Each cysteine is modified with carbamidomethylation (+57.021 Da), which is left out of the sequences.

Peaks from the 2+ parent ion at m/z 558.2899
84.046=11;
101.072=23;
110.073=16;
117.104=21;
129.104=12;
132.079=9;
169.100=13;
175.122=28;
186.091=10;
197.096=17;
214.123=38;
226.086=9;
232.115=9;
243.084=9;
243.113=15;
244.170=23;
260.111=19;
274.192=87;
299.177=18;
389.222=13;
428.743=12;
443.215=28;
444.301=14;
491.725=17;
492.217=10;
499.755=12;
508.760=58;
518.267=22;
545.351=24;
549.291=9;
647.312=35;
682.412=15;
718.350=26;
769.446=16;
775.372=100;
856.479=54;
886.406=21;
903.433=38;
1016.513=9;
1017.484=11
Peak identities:
y1 +R 175.122
y2 +V 274.192
y4 +GL 444.301
y5 +T 545.351
y6 +H 682.412
y7 +S 769.446
y8 +S 856.479
y8^2 428.743
y9 +C 1016.513
y9^2 508.760
b2 +VC 260.111
y9-H2O^2 499.755
a2 232.115
parent-H2O^2 549.291
Imm-H 110.073
Ranked matches:
  VCSSHTGLVR: 99%
Chemical formula: C45H78N16O15S | Calculated monoisotopic mass: 1114.5553 Da | Mass error: +8.9 ppm | Intensity explained: 41% | Cleavages seen: 8 of 9 | Protein match: Small ribosomal subunit protein uS14B (RPS29B, P41058) | Position in protein: 23-32 | Residues the ladder does not order: G7-L8
Apparently also in the isolation window: VNQGAEEDVR (2+, m/z 558.77): b2 214.123, y3 389.222, y4 518.267, y5 647.312, y6 718.350, y7 775.372, y8 903.433, y9 1017.484

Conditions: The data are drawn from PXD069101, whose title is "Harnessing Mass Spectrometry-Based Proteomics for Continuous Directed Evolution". Species: Saccharomyces cerevisiae. The sample was digested using trypsin. Fragmentation technique: HCD.